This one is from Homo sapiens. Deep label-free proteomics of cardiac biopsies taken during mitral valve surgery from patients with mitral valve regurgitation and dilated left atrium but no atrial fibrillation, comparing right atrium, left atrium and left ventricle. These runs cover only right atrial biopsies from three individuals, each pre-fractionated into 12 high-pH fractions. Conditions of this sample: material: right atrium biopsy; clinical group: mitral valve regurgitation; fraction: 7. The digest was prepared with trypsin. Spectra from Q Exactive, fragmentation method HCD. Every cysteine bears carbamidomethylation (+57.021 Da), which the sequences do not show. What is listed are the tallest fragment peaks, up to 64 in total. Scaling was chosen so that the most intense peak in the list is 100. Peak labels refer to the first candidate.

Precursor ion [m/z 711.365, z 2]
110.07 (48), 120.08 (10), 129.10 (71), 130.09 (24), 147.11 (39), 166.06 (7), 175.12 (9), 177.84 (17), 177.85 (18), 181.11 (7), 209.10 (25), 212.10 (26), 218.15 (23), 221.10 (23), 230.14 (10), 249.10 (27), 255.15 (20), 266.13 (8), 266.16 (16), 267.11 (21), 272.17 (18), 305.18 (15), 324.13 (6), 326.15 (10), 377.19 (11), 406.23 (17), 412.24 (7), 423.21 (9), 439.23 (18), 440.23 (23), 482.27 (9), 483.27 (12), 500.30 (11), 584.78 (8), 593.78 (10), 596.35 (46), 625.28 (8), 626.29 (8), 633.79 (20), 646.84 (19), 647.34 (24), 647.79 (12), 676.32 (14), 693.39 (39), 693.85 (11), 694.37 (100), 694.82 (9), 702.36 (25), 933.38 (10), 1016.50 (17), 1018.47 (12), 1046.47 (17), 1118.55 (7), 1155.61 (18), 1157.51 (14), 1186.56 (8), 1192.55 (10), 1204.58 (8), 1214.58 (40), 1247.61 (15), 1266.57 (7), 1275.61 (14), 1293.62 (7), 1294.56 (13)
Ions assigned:
110.07 imm. H
120.08 imm. F
129.10 y1-H2O
130.09 y1-NH3
147.11 y1
218.15 y2
249.10 b2-H2O
267.11 b2
305.18 y3
324.13 b3
406.23 y4
593.78 b10-H2O++
646.84 y11++
647.34 y11++ 13C
702.36 parent-H2O++
1016.50 b8
1155.61 y10
1186.56 b10-H2O
1204.58 b10
1247.61 a11
1275.61 b11
What it could be:
* EHGIRFFETSAK 99%
Mods: none; Share of listed intensity explained: 39%; Cleavages seen: 7 of 11; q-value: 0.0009; Precursor neutral mass: 1420.715 Da